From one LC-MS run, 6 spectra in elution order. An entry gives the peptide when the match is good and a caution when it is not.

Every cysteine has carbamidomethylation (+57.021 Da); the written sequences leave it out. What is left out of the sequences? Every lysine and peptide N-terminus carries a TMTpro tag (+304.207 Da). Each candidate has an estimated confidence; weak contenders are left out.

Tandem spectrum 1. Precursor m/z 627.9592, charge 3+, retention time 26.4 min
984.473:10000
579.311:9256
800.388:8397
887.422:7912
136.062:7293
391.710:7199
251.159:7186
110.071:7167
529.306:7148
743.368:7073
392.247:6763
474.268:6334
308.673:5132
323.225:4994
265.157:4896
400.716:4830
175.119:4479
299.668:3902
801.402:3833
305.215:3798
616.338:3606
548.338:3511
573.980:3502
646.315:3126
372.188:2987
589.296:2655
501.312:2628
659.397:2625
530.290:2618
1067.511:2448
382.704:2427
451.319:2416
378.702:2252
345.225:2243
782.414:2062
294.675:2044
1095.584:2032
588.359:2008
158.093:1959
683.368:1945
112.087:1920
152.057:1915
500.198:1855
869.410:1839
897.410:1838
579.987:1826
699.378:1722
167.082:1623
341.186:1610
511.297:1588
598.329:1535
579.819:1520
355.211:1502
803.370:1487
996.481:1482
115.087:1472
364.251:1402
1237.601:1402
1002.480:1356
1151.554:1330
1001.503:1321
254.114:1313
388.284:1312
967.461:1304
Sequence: SHSTT(+79.97)PSGPGDEVAR
Confidence: 95%
PTMs: phosphorylation on T5
Error: -1.7 ppm
Measured neutral mass: 1880.856 Da
Peaks accounted for: 110.07 imm. H, 112.09 imm. R-NH3, 158.09 y1-NH3, 175.12 y1, 265.16 b2 2+, 299.67 b3-H2O 2+, 305.22 whole tag, 308.67 b3 2+, 345.23 y3, 364.25 a1, 372.19 y7 2+, 392.25 b1, 400.72 b5-H3PO4 2+, 474.27 y4, 501.31 a2, 511.30 b2-H2O, 529.31 b2, 589.30 y5, 598.33 b3-H2O, 616.34 b3, 646.32 y6, 699.38 b4-H2O, 743.37 y7, 800.39 y8, 869.41 y9-H2O, 887.42 y9, 984.47 y10, 1067.51 y11-H3PO4

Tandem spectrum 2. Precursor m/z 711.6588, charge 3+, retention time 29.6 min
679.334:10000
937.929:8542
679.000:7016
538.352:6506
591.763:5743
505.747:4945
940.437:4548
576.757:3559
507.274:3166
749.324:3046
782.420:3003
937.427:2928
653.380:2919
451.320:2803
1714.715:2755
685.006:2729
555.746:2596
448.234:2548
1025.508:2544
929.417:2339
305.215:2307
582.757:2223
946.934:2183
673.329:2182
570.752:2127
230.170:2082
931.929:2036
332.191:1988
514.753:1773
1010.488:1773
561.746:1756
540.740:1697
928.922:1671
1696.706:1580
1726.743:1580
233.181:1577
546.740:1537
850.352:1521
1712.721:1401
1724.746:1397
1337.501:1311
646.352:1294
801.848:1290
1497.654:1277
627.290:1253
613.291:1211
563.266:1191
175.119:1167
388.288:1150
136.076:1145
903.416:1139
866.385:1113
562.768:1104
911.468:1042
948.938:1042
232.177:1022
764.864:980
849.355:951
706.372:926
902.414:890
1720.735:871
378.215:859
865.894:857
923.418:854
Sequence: SDRYS(+79.97)DNEEDSK
Confidence: 99%
PTMs: phosphorylation on S5
Error: -0.5 ppm
Measured neutral mass: 2131.955 Da
Peaks accounted for: 136.08 imm. Y, 305.22 whole tag, 332.19 b3 2+, 448.23 b5-H3PO4 2+, 451.32 y1, 505.75 b6-H3PO4 2+, 507.27 b2, 538.35 y2, 562.77 b7-H3PO4 2+, 563.27 b7-H3PO4 2+ iso1, 627.29 b8-H3PO4 2+, 646.35 b3-NH3, 653.38 y3, 679.00 parent-H3PO4 3+, 679.33 parent-H3PO4 3+ iso1, 749.32 b10-H3PO4 2+, 764.86 y10-H3PO4 2+, 782.42 y4, 911.47 y5, 1010.49 b6-H3PO4, 1025.51 y6, 1497.65 b10-H3PO4

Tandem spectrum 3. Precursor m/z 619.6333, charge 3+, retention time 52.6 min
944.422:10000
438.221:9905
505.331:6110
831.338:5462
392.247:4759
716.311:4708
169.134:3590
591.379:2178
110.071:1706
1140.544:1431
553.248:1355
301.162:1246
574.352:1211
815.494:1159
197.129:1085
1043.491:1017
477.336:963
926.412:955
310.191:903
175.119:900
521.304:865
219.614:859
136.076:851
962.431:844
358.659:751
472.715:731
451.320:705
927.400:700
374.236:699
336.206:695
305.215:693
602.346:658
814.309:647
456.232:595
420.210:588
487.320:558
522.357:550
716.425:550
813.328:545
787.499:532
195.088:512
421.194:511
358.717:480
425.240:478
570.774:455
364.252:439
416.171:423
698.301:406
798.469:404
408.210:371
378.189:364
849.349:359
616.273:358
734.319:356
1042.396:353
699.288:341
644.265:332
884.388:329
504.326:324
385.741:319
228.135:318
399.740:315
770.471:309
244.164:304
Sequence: SLNPVLDYDHGS(+79.97)R
Confidence: 99%
PTMs: phosphorylation on S12
Error: -0.5 ppm
Measured neutral mass: 1855.878 Da
Peaks accounted for: 110.07 imm. H, 136.08 imm. Y, 169.13 int PV-CO, 175.12 y1, 195.09 int HG, 197.13 int PV, 219.61 y4-H3PO4 2+, 228.14 int LN, 301.16 y3-H3PO4, 305.22 whole tag, 358.66 y6-H3PO4 2+, 364.25 a1, 392.25 b1, 416.17 y7-H3PO4 2+, 425.24 int PVLD, 438.22 y4-H3PO4, 472.72 y8-H3PO4 2+, 477.34 a2, 487.32 b2-H2O, 505.33 b2, 553.25 y5-H3PO4, 570.77 y10-H3PO4 2+, 591.38 a3, 602.35 b3-NH3, 716.31 y6-H3PO4, 716.43 b4, 787.50 a5, 798.47 b5-NH3, 815.49 b5, 831.34 y7-H3PO4, 944.42 y8-H3PO4, 1042.40 y8, 1043.49 y9-H3PO4, 1140.54 y10-H3PO4

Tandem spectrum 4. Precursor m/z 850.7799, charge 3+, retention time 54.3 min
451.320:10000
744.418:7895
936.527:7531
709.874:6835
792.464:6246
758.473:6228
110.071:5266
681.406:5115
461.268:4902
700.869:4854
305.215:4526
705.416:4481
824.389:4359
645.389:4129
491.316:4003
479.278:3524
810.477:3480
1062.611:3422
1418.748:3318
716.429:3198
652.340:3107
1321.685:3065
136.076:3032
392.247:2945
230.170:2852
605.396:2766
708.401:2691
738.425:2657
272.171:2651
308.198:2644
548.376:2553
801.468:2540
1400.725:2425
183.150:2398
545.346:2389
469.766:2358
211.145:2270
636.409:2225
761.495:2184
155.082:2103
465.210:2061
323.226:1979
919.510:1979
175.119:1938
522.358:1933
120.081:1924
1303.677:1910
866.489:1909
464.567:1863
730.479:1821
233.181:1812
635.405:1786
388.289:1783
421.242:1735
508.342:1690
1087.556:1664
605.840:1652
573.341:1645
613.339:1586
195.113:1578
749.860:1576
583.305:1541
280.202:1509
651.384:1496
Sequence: SSPPAPPLPPGSGS(+79.97)PGTPQALPR isolated at M+1
Confidence: 75%
Next best: SSPPAPPLPPGS(+79.97)GSPGTPQALPR isolated at M+1 (15%)
Too few site-determining ions to place the modification firmly.
Measured neutral mass: 2549.318 Da (M+1 peak)
Peaks accounted for, assuming the first: 175.12 y1, 272.17 y2, 305.22 whole tag, 308.20 int PPL, 392.25 b1, 461.27 b2-H2O, 479.28 b2, 573.34 int PPAPPL, 652.34 y14-H3PO4 2+, 681.41 y6, 700.87 y15-H3PO4 2+, 716.43 a5, 744.42 b5, 749.86 y15 2+, 919.51 y9-NH3, 936.53 y9, 1303.68 y14-H3PO4, 1400.73 y15-H3PO4

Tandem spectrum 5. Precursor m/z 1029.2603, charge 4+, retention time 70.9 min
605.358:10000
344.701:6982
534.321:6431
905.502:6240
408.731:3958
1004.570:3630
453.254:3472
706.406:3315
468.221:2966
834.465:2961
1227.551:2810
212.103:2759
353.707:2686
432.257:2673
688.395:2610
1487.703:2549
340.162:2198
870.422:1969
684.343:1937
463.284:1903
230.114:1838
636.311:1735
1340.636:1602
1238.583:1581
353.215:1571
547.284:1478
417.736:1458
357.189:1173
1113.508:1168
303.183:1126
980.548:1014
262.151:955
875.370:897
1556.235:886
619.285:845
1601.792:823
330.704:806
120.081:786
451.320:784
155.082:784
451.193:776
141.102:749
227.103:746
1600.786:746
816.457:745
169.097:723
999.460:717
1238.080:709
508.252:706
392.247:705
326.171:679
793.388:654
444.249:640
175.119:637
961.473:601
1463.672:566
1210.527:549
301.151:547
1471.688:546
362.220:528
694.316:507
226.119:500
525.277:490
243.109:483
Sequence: SAAATQAVPAPNQQPEVFCNQIFINNEWHDAVSR
Confidence: 99%
PTMs: only the fixed ones
Error: +0.8 ppm
Measured neutral mass: 4113.012 Da
Peaks accounted for: 120.08 imm. F, 141.10 int PA-CO, 169.10 int PA, 175.12 y1, 212.10 int PN, 226.12 int QP, 227.10 int PE, 230.11 int TQ, 243.11 int NQ, 262.15 y2, 301.15 int ATQ, 326.17 int PEV, 340.16 int PNQ, 392.25 b1, 432.26 y4, 463.28 b2, 468.22 int PNQQ, 508.25 int PAPNQ, 534.32 b3, 547.28 y5, 605.36 b4, 636.31 int PAPNQQ, 684.34 y6, 688.40 b5-H2O, 694.32 int PNQQPE, 706.41 b5, 816.46 b6-H2O, 834.47 b6, 870.42 y7, 905.50 b7, 999.46 y8, 1004.57 b8, 1113.51 y9, 1210.53 y10-NH3, 1227.55 y10, 1238.08 y20 2+, 1238.58 y20 2+ iso1, 1340.64 y11, 1471.69 y24 2+, 1487.70 y12, 1600.79 y13, 1601.79 y13 iso1

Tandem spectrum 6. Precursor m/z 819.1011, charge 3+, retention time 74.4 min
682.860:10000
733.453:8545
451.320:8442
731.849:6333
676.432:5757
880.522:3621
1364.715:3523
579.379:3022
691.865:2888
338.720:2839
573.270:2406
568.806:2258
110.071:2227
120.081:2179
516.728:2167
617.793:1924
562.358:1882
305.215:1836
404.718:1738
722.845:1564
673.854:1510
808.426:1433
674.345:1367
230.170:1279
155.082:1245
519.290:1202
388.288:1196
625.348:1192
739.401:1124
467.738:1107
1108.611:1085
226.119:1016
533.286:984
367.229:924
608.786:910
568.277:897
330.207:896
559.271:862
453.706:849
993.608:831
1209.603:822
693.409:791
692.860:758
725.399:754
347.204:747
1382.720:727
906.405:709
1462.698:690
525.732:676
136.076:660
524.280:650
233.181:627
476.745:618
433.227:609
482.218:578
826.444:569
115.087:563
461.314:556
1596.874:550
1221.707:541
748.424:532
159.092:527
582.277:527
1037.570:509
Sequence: RYS(+79.97)DGSIALDIFGPQK
Confidence: 99%
PTMs: phosphorylation on S3
Error: +0.4 ppm
Measured neutral mass: 2454.281 Da
Peaks accounted for: 120.08 imm. F, 136.08 imm. Y, 155.08 int GP, 226.12 int PQ, 305.22 whole tag, 330.21 y3-NH3 2+, 338.72 y3 2+, 347.20 b3-H3PO4 2+, 367.23 y4 2+, 404.72 b4-H3PO4 2+, 433.23 b5-H3PO4 2+, 451.32 y1, 453.71 b4 2+, 461.31 b1, 476.75 b6-H3PO4 2+, 482.22 b5 2+, 516.73 b6-H2O 2+, 525.73 b6 2+, 533.29 b7-H3PO4 2+, 562.36 y2-NH3, 568.81 b8-H3PO4 2+, 573.27 b7-H2O 2+, 579.38 y2, 582.28 b7 2+, 608.79 b8-H2O 2+, 617.79 b8 2+, 625.35 b9-H3PO4 2+, 676.43 y3, 682.86 b10-H3PO4 2+, 722.85 b10-H2O 2+, 731.85 b10 2+, 733.45 y4, 739.40 b11-H3PO4 2+, 808.43 b4-H3PO4, 880.52 y5, 906.41 b4, 993.61 y6, 1221.71 y8, 1364.72 b10-H3PO4, 1462.70 b10

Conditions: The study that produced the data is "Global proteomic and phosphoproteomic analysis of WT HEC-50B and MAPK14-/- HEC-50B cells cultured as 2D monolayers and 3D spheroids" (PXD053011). The origin of the sample is Homo sapiens. The peptides result from digestion with trypsin. Fragmentation was carried out by HCD, with Orbitrap Exploris 480 as the instrument.